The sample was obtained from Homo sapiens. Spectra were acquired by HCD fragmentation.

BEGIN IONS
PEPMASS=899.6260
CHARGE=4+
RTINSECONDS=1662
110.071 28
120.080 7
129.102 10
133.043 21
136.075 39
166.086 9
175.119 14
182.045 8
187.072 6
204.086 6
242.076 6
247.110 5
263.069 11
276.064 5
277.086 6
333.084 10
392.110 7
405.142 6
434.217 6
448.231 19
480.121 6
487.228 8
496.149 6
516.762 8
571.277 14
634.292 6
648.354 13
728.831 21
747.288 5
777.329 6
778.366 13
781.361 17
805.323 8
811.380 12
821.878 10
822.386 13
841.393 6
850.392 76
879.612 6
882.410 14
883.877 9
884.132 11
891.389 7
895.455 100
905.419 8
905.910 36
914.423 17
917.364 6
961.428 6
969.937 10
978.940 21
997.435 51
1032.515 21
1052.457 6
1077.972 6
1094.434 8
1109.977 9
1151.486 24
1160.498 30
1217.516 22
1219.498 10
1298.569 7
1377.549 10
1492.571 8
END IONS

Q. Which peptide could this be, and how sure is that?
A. ADSGRFFTDYGC[Carbamidomethyl]DM[Oxidation]EQGSVC[Carbamidomethyl]TYHPGAVHC[Carbamidomethyl]VR
Assignment confidence: 99%
Runners-up: none

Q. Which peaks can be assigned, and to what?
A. 110.071 -> H immonium | 120.080 -> F immonium | 133.043 -> C(cam) immonium | 136.075 -> Y immonium | 175.119 -> y(1) | 187.072 -> b(2) | 263.069 -> int. DM[Oxidation] | 276.064 -> int. C[Carbamidomethyl]D | 277.086 -> int. M[Oxidation]E | 333.084 -> int. GC[Carbamidomethyl]D | 392.110 -> int. DM[Oxidation]E | 405.142 -> int. M[Oxidation]EQ | 434.217 -> y(3) | 448.231 -> y(8)++ | 480.121 -> int. GC[Carbamidomethyl]DM[Oxidation] | 487.228 -> b(5) | 496.149 -> int. DYGC[Carbamidomethyl] | 516.762 -> y(9)++ | 571.277 -> y(4) | 634.292 -> b(6) | 728.831 -> y(12)++ | 778.366 -> y(13)++ | 781.361 -> b(7) | 821.878 -> y(14)++ | 822.386 -> y(14)++ M+1 | 841.393 -> y(15)-H2O++ | 850.392 -> y(15)++ | 882.410 -> b(8) | 895.455 -> y(8) | 905.419 -> y(16)-H2O++ | 905.910 -> y(16)-NH3++ | 914.423 -> y(16)++ | 969.937 -> y(17)-H2O++ | 978.940 -> y(17)++ | 997.435 -> b(9) | 1032.515 -> y(9) | 1052.457 -> y(18)++ | 1077.972 -> y(19)-CH4SO++ | 1109.977 -> y(19)++ | 1160.498 -> b(10) | 1217.516 -> b(11) | 1377.549 -> b(12) | 1492.571 -> b(13)

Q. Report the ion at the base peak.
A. That's y(8) at m/z 895.455, in other words the last 8 residues (PGAVHCVR), charge 1+.

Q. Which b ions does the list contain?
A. b2, b5, b6, b7, b8, b9, b10, b11, b12 and b13.

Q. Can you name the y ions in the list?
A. y1, y3, y4, y8, y9, y12, y13, y14, y15, y16, y17, y18 and y19.